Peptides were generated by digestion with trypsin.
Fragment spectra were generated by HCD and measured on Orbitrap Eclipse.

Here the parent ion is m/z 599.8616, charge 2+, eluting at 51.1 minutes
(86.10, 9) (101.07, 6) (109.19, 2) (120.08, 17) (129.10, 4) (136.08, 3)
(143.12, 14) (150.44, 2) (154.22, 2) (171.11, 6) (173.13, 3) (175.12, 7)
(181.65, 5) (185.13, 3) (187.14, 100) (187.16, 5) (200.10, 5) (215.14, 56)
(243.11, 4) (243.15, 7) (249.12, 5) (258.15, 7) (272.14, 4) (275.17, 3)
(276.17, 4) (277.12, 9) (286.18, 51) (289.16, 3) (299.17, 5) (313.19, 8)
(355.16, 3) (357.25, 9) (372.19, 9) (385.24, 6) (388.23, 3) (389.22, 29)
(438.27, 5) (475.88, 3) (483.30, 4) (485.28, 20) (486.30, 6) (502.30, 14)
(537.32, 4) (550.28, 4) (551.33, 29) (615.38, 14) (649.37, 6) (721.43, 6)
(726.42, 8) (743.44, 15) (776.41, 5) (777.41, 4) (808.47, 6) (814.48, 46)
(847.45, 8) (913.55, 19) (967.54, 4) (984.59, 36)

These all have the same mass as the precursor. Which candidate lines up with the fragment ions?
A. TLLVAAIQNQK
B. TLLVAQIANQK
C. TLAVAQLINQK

Best fit: C
b and y ions matched in the spectrum: 4 for A, 4 for B and 11 for C.

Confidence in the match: near certain, 99%
Explained peaks:
a2+: 187.14
b2+: 215.14
b3+: 286.18
y7+: 814.48
y9+: 984.59
y3+: 389.22
y8+: 913.55
y6+: 743.44
int(AV-CO): 143.12
y4+: 502.30
y5+: 615.38
Imm-L/I: 86.10
a4+: 357.25
y3-NH3+: 372.19
int(AQL): 313.19
y6-NH3+: 726.42
y2-NH3+: 258.15
int(AV): 171.11
Imm-Q: 101.07
b4+: 385.24
b5-H2O+: 438.27
int(VAQ): 299.17
int(AQ): 200.10
y1-H2O+: 129.10
int(NQ): 243.11
y2+: 275.17
int(LA): 185.13